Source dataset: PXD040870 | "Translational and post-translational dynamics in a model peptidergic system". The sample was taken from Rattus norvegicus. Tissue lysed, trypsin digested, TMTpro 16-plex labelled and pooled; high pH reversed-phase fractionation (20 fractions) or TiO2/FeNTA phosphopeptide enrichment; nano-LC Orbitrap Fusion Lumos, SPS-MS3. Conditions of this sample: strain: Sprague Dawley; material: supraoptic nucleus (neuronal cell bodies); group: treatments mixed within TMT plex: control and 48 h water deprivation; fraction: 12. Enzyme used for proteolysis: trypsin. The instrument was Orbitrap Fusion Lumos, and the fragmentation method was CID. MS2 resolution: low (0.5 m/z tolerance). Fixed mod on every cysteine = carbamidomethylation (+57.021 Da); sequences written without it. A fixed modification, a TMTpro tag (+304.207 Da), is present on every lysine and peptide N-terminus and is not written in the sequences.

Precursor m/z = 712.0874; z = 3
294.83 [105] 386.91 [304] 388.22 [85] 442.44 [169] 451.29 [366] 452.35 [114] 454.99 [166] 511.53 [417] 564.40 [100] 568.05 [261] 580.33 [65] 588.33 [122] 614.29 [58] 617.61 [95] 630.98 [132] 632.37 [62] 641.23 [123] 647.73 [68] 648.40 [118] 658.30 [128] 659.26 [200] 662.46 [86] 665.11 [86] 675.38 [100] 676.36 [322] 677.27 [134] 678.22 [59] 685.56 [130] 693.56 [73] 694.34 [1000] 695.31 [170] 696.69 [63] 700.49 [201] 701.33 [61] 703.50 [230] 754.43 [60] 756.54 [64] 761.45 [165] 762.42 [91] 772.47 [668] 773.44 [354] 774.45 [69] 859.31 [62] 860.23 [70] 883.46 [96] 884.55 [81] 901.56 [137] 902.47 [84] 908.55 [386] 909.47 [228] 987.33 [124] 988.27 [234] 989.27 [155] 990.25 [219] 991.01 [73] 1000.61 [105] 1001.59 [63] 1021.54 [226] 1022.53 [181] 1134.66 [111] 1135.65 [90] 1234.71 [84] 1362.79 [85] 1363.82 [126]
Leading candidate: LDDLFILVEPSHK, secure
Modifications: only the fixed ones
Molecular formula: C87[13C]14H162N18[15N]4O27
Intensity explained: 50%
From protein: Plexin-A2 (Plxna2, D3ZWP6)
Position in protein: 142-154
Taxon: Rattus norvegicus
Neutral mass: 2133.240 Da
Stretches of unproven order: none
Peak annotations: 772.47 y4 | 511.53 b6 2+ | 908.55 b5 | 451.29 y1 | 773.44 y4 isotope | 386.91 y4 2+ | 568.05 b7 2+ | 909.47 b5 isotope | 1021.54 b6 | 1022.53 b6 isotope | 761.45 b4 | 901.56 y5 | 588.33 y2 | 648.40 b3 | 452.35 y1 isotope | 1134.66 b7 | 294.83 y2 2+ | 1000.61 y6 | 675.38 y3 | 883.46 y5-H2O | 617.61 b8 2+ | 762.42 b4 isotope | 1135.65 b7 isotope | 1362.79 b9 | 902.47 y5 isotope | 1001.59 y6 isotope | 859.31 y12 2+ | 754.43 y4-H2O | 614.29 y8 2+